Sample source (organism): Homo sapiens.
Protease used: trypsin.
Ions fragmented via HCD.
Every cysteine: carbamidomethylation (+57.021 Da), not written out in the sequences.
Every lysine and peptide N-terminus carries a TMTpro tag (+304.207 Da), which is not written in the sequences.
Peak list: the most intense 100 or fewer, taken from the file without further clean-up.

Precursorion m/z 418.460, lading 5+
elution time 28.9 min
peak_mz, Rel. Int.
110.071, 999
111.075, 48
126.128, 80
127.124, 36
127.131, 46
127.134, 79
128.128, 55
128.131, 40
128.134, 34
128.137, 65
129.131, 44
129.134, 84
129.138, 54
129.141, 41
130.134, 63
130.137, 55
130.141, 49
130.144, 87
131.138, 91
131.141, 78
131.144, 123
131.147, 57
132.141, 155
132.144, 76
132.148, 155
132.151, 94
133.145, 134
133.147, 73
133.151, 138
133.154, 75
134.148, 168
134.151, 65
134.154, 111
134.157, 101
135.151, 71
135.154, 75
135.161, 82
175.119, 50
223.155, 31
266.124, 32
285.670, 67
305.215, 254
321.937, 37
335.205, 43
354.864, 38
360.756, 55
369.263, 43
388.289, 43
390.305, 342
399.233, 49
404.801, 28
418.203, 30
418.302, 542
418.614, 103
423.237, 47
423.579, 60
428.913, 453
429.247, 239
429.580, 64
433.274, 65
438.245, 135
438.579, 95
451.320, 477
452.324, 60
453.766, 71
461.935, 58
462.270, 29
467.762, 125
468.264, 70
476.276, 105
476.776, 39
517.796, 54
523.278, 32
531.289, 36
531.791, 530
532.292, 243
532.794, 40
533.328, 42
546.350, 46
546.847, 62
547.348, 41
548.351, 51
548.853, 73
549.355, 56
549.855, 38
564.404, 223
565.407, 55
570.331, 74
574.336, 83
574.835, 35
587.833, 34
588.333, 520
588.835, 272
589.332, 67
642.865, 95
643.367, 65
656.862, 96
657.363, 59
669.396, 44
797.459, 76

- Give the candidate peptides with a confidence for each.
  {"QHVQHQLHVILK": "99%"}

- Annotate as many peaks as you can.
  110.071	imm(H)
111.075	imm(H) isotope
126.128	tag reporter
127.124	tag reporter
127.131	tag reporter
127.134	tag reporter
128.128	tag reporter
128.131	tag reporter
128.134	tag reporter
128.137	tag reporter
129.131	tag reporter
129.134	tag reporter
129.138	tag reporter
129.141	tag reporter
130.134	tag reporter
130.137	tag reporter
130.141	tag reporter
130.144	tag reporter
131.138	tag reporter
131.141	tag reporter
131.144	tag reporter
131.147	tag reporter
132.141	tag reporter
132.144	tag reporter
132.148	tag reporter
132.151	tag reporter
133.145	tag reporter
133.147	tag reporter
133.151	tag reporter
133.154	tag reporter
134.148	tag reporter
134.151	tag reporter
134.154	tag reporter
134.157	tag reporter
135.151	tag reporter
135.154	tag reporter
135.161	tag reporter
266.124	int QH
285.670	b2(2+)
305.215	y5(3+)
335.205	b3(2+)
354.864	b6(3+)
399.233	b4(2+)
433.274	b1
438.245	b8(3+)
438.579	b8(3+) isotope
451.320	y1
452.324	y1 isotope
467.762	b5(2+)
468.264	b5(2+) isotope
523.278	b6-17(2+)
531.791	b6(2+)
532.292	b6(2+) isotope
532.794	b6(2+) 2nd isotope
564.404	y2
565.407	y2 isotope
570.331	b2
588.333	b7(2+)
588.835	b7(2+) isotope
589.332	b7(2+) 2nd isotope
656.862	b8(2+)
657.363	b8(2+) isotope
669.396	b3
797.459	b4

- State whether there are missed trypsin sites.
  No, none.

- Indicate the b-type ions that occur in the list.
  b1, b2, b3, b4, b5, b6, b7 and b8.